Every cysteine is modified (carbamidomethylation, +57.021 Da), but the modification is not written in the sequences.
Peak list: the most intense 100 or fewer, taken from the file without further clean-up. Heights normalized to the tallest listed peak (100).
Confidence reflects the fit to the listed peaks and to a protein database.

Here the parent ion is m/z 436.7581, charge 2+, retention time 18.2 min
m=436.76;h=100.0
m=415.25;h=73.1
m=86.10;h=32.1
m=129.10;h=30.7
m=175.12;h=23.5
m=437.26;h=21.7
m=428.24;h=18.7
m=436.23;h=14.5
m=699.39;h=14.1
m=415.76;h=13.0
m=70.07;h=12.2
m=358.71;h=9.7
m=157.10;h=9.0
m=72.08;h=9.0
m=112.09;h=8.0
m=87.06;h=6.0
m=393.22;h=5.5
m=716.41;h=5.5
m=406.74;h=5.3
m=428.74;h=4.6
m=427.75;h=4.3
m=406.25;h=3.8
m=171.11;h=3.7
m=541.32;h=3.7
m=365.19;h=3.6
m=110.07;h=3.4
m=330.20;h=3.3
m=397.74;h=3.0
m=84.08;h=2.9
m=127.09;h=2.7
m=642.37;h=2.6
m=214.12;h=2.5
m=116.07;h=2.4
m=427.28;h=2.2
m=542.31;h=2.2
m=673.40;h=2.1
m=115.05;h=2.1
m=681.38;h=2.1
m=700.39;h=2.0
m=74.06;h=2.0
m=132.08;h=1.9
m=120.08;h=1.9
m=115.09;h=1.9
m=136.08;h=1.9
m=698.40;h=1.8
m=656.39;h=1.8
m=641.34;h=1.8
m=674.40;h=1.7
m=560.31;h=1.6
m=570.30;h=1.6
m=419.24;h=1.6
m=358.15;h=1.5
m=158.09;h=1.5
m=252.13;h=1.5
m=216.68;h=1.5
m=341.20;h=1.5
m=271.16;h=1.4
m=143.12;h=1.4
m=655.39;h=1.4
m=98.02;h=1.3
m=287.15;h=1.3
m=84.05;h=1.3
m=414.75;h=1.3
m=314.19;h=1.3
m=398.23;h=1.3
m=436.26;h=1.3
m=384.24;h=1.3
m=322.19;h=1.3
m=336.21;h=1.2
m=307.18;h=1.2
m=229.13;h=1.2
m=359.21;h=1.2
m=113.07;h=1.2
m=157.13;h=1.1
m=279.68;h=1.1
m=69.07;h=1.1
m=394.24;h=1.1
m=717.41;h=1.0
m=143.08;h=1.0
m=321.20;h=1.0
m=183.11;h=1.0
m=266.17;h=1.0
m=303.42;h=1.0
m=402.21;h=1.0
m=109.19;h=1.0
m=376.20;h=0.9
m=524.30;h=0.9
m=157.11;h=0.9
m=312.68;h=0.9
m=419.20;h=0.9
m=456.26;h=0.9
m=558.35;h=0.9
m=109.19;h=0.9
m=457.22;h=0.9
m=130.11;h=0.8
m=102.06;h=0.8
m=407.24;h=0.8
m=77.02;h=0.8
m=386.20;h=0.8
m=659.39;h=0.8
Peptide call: [Carbamyl]-IGTNLRR
Probability correct: 0.90
PTMs: carbamylation on the N-terminus | Chemical formula: C35H65N15O11 | Precursor error: +3.3 ppm | Observed mass: 871.502 Da
Ion assignments: [(74.06, "imm. T"), (86.10, "imm. L/I"), (87.06, "imm. N"), (112.09, "imm. R-NH3"), (129.10, "a1"), (130.11, "a1 iso1"), (157.10, "b1"), (157.11, "y1-H2O"), (158.09, "y1-NH3"), (175.12, "y1"), (214.12, "b2"), (271.16, "y4-NH3 2+"), (279.68, "y4 2+"), (314.19, "y2-NH3"), (321.20, "y5-H2O 2+"), (330.20, "y5 2+"), (358.71, "y6 2+"), (359.21, "y6 2+ iso1"), (384.24, "int. NLR"), (386.20, "int. GTNL"), (427.28, "y3-NH3"), (427.75, "precursor-H2O 2+"), (428.24, "precursor-NH3 2+"), (428.74, "precursor-NH3 2+ iso1"), (436.76, "precursor 2+"), (437.26, "precursor 2+ iso1"), (541.32, "y4-NH3"), (558.35, "y4"), (642.37, "y5-NH3"), (659.39, "y5"), (698.40, "b6"), (699.39, "y6-NH3"), (700.39, "y6-NH3 iso1"), (716.41, "y6"), (717.41, "y6 iso1")]

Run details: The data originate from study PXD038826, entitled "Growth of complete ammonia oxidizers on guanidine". In terms of species, the sample is from Candidatus Nitrospira inopinata. Digestion: trypsin. Which instrument and fragmentation? Q Exactive HF and HCD.